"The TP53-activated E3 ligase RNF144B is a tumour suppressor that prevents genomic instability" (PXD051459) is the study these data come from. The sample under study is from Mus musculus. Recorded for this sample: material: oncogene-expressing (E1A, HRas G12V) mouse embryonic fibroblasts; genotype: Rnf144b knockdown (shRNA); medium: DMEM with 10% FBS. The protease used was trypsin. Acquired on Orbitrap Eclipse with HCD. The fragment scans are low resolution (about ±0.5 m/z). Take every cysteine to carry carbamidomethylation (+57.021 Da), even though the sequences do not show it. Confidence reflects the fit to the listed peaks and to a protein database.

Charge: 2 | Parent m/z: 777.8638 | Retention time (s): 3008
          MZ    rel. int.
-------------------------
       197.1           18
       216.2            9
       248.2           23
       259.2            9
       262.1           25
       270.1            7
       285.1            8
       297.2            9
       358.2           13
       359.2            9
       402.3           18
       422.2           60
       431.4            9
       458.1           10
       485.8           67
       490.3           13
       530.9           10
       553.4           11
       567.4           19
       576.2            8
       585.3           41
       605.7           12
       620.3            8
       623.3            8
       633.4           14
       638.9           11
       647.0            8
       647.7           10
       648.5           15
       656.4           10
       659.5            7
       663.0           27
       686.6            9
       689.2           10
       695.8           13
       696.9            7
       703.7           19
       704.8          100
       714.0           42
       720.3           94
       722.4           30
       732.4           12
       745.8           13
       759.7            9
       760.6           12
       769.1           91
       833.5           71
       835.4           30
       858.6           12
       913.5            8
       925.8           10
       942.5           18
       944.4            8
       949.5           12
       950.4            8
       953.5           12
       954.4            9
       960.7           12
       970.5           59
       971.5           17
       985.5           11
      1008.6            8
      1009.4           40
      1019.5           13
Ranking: {"RLGMFDLHYCDK": 0.99}
Modified residues: only the fixed ones
Chemical formula: C68H103N19O19S2
Calculated monoisotopic mass: 1553.7119 Da
Mass error: +0.7 ppm
Backbone bonds with an ion: 7 of 11
Protein match: Alpha-1-antiproteinase (SERPINA1, P34955)
Residues: 245-256
Measured neutral mass: 1553.713 Da
Stretches of unproven order: R1-L2, G3-D6
Assigned peaks: y(2) = 262.1 | y(3) = 422.2 | y(4) = 585.3 | y(5) = 722.4 | y(6) = 835.4 | b(2) = 270.1 | b(6) = 720.3 | b(7) = 833.5 | b(8) = 970.5 | b(8)^2 = 485.8 | b(11)^2 = 704.8 | b(8)-17 = 953.5 | a(8) = 942.5 | prec-18^2 = 769.1 | b(8) isotope = 971.5